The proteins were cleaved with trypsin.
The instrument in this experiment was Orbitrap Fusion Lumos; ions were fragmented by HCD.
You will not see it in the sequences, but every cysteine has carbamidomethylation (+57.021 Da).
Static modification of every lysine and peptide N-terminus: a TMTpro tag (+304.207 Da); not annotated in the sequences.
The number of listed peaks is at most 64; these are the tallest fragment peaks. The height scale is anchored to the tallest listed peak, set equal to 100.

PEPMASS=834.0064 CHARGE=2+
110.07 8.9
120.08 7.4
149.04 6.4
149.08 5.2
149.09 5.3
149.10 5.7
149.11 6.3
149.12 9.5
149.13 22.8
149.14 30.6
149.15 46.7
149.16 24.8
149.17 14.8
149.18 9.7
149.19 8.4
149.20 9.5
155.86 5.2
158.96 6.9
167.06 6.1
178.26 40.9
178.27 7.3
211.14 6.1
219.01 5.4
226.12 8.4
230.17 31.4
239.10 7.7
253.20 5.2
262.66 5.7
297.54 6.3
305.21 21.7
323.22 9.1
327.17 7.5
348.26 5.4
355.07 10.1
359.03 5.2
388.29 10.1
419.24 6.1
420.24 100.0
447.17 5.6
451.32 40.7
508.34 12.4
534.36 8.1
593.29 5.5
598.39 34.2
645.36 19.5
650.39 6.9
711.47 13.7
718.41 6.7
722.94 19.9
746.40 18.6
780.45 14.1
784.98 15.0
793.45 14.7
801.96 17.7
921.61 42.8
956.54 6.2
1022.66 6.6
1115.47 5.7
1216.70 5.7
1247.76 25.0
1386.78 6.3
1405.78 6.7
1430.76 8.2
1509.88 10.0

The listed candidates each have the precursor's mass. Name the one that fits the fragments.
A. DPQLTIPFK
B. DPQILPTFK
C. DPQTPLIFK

C, i.e. DPQTPLIFK. Count the b and y ions that match: 7 for A, 7 for B and 11 for C.

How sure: secure
Peaks accounted for:
- 451.32: y1 +K
- 598.39: y2 +F
- 711.47: y3 +I
- 921.61: y5 +PL
- 1022.66: y6 +T
- 1247.76: y8 +PQ
- 420.24: b1 +D
- 645.36: b3 +PQ
- 746.40: b4 +T
- 956.54: b6 +PL
- 1216.70: b8 +IF
- 718.41: a4
- 327.17: int PQT
- 650.39: int PQTPLI
- 120.08: F immonium
- 305.21: intact tag